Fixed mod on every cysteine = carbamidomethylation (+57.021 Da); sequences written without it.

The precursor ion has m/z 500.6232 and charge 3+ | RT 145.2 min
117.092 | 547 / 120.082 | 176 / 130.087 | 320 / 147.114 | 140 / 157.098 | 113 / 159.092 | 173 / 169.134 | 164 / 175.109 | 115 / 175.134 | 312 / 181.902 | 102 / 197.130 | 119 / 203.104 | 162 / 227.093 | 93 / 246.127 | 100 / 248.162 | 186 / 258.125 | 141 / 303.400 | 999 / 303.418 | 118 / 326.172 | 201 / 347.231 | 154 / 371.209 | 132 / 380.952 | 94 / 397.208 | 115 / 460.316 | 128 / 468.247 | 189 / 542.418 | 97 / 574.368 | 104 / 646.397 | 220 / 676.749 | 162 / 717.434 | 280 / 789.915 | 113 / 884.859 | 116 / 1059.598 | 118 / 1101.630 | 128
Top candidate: TTPVEAALAWLVTK
Conf.: 99%
Monoisotopic mass: 1498.8395 Da | Matched intensity: 41% | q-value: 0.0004 | Protein's organism: Drosophila melanogaster | Measured neutral mass: 1498.848 Da
Ion assignments:
130.087	y1-NH3
147.114	y1
159.092	W immonium
175.109	a2
203.104	b2
248.162	y2
326.172	int(PVE)
347.231	y3
371.209	int(LAW)
397.208	int(PVEA)
460.316	y4
468.247	int(PVEAA)
646.397	y5
717.434	y6
1101.630	y10

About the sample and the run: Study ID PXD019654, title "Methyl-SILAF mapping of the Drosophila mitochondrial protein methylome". Organism(s): Drosophila melanogaster. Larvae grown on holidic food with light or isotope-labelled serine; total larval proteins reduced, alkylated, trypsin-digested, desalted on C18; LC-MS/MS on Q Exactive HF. The protein sample was treated with trypsin for digestion. The spectra were recorded with HCD fragmentation.